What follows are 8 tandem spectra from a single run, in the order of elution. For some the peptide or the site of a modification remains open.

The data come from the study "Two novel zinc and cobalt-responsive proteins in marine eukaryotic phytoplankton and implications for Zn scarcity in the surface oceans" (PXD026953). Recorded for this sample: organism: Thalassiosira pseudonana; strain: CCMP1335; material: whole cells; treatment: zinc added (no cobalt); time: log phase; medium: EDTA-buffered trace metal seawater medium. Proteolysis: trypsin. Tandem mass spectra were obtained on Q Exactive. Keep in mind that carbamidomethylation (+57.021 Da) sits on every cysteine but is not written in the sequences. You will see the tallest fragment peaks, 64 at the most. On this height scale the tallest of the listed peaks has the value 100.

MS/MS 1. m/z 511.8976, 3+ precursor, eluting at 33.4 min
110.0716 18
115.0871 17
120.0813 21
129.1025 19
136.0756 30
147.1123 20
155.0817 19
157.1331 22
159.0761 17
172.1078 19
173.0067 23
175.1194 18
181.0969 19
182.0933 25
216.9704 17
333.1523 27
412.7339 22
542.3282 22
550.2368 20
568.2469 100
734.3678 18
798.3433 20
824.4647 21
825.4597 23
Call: SAHGTNPASAAM(ox)AGM(ox)K
Reliability: 85%
Share of listed intensity explained: 42%; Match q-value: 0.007
Annotation:
110.0716 18 imm(H)
115.0871 17 unassigned
120.0813 21 unassigned
129.1025 19 y1-18
136.0756 30 unassigned
147.1123 20 y1
155.0817 19 unassigned
157.1331 22 unassigned
159.0761 17 b2
172.1078 19 unassigned
173.0067 23 unassigned
175.1194 18 unassigned
181.0969 19 unassigned
182.0933 25 unassigned
216.9704 17 unassigned
333.1523 27 b7^2
412.7339 22 unassigned
542.3282 22 unassigned
550.2368 20 b6-18
568.2469 100 b6
734.3678 18 unassigned
798.3433 20 y8
824.4647 21 unassigned
825.4597 23 unassigned

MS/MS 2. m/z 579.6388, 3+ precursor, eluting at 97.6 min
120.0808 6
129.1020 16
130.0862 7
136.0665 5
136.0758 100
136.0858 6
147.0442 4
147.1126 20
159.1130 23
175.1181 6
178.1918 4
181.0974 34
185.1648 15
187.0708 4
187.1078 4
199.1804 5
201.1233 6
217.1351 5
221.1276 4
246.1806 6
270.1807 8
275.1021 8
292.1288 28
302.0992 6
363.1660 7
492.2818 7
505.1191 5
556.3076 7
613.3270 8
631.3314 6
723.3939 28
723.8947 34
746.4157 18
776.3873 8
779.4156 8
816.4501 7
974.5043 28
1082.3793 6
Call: YQALSTEKDEAIAAVK
Reliability: 90%
Share of listed intensity explained: 58%; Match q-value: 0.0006
Annotation:
120.0808 6 unassigned
129.1020 16 y1-18
130.0862 7 y1-17
136.0665 5 unassigned
136.0758 100 imm(Y)
136.0858 6 unassigned
147.0442 4 unassigned
147.1126 20 y1
159.1130 23 y3^2
175.1181 6 unassigned
178.1918 4 unassigned
181.0974 34 unassigned
185.1648 15 unassigned
187.0708 4 unassigned
187.1078 4 unassigned
199.1804 5 unassigned
201.1233 6 internal LS
217.1351 5 unassigned
221.1276 4 unassigned
246.1806 6 y2
270.1807 8 unassigned
275.1021 8 b2-17
292.1288 28 b2
302.0992 6 unassigned
363.1660 7 b3
492.2818 7 unassigned
505.1191 5 unassigned
556.3076 7 unassigned
613.3270 8 unassigned
631.3314 6 y12^2
723.3939 28 y14^2
723.8947 34 y14^2+i
746.4157 18 unassigned
776.3873 8 unassigned
779.4156 8 unassigned
816.4501 7 y8
974.5043 28 unassigned
1082.3793 6 unassigned

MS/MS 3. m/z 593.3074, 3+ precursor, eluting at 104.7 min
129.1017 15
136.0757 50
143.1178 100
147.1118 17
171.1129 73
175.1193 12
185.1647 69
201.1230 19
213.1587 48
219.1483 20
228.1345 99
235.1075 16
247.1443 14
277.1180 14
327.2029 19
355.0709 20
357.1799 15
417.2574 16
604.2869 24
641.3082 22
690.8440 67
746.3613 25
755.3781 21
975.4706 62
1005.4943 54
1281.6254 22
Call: AVVQVFEGTSDIDNRK
Reliability: 90%
Share of listed intensity explained: 62%; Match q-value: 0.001
Annotation:
129.1017 15 y1-18
136.0757 50 unassigned
143.1178 100 a2
147.1118 17 y1
171.1129 73 b2
175.1193 12 unassigned
185.1647 69 unassigned
201.1230 19 unassigned
213.1587 48 unassigned
219.1483 20 internal VF-28
228.1345 99 internal VQ
235.1075 16 unassigned
247.1443 14 internal VF
277.1180 14 internal FE
327.2029 19 internal VVQ
355.0709 20 unassigned
357.1799 15 unassigned
417.2574 16 y3
604.2869 24 unassigned
641.3082 22 y11^2
690.8440 67 y12^2
746.3613 25 y13-17^2
755.3781 21 unassigned
975.4706 62 unassigned
1005.4943 54 y9
1281.6254 22 y11

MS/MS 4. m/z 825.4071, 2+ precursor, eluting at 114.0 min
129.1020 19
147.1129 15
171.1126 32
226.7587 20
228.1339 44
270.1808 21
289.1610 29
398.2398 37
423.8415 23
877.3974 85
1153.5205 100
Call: AVVQVFEGTSDIDNR
Reliability: 90%
Share of listed intensity explained: 82%; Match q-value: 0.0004
Annotation:
129.1020 19 unassigned
147.1129 15 unassigned
171.1126 32 b2
226.7587 20 unassigned
228.1339 44 internal VQ
270.1808 21 b3
289.1610 29 y2
398.2398 37 b4
423.8415 23 unassigned
877.3974 85 y8
1153.5205 100 y10

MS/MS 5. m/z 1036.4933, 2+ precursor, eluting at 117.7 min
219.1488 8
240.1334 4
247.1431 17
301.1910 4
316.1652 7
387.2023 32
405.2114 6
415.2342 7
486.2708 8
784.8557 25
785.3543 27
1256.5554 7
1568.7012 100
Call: FVASVPSGASTGAYEACELR
Reliability: 60%
Annotation:
219.1488 8 a2
240.1334 4 unassigned
247.1431 17 b2
301.1910 4 unassigned
316.1652 7 unassigned
387.2023 32 b4-18
405.2114 6 b4
415.2342 7 unassigned
486.2708 8 b5-18
784.8557 25 y15^2
785.3543 27 y15^2+i
1256.5554 7 y11
1568.7012 100 y15

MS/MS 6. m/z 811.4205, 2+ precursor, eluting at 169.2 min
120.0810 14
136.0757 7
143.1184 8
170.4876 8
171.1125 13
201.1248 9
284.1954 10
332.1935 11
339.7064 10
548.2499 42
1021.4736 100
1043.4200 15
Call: VALFAVPGAFTPGCSK
Reliability: 90%
Share of listed intensity explained: 76%; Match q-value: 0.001
Annotation:
120.0810 14 imm(F)
136.0757 7 unassigned
143.1184 8 a2
170.4876 8 unassigned
171.1125 13 b2
201.1248 9 unassigned
284.1954 10 b3
332.1935 11 unassigned
339.7064 10 unassigned
548.2499 42 y5
1021.4736 100 y10
1043.4200 15 unassigned

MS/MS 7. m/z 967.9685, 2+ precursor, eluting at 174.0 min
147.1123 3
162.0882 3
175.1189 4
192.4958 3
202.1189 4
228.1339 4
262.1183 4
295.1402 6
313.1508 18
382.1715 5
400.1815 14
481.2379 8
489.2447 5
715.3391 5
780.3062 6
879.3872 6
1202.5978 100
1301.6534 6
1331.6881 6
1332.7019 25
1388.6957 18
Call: FSPSQSVPLIVSCGWDR
Reliability: 90%
Share of listed intensity explained: 70%; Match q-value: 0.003
Annotation:
147.1123 3 unassigned
162.0882 3 unassigned
175.1189 4 y1
192.4958 3 unassigned
202.1189 4 unassigned
228.1339 4 unassigned
262.1183 4 unassigned
295.1402 6 internal PSQ-18
313.1508 18 internal PSQ
382.1715 5 unassigned
400.1815 14 internal SPSQ
481.2379 8 unassigned
489.2447 5 unassigned
715.3391 5 b7-18
780.3062 6 y6
879.3872 6 unassigned
1202.5978 100 y10
1301.6534 6 y11
1331.6881 6 unassigned
1332.7019 25 unassigned
1388.6957 18 y12

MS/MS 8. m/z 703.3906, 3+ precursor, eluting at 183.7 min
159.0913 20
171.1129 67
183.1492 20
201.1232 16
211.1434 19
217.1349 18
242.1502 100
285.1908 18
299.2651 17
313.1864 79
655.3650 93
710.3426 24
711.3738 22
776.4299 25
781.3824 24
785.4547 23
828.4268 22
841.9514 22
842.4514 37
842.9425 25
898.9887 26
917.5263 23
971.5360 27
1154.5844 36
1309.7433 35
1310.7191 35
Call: GLAAIMLEPLQGEGGIRPGTK
Reliability: 90%
Share of listed intensity explained: 67%; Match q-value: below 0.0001
Annotation:
159.0913 20 unassigned
171.1129 67 b2
183.1492 20 internal PL-28
201.1232 16 unassigned
211.1434 19 internal PL
217.1349 18 unassigned
242.1502 100 b3
285.1908 18 a4
299.2651 17 unassigned
313.1864 79 b4
655.3650 93 y13^2
710.3426 24 unassigned
711.3738 22 y14-17^2
776.4299 25 y15^2
781.3824 24 unassigned
785.4547 23 y8
828.4268 22 unassigned
841.9514 22 y16^2
842.4514 37 y16^2+i
842.9425 25 unassigned
898.9887 26 unassigned
917.5263 23 unassigned
971.5360 27 y10
1154.5844 36 unassigned
1309.7433 35 y13
1310.7191 35 unassigned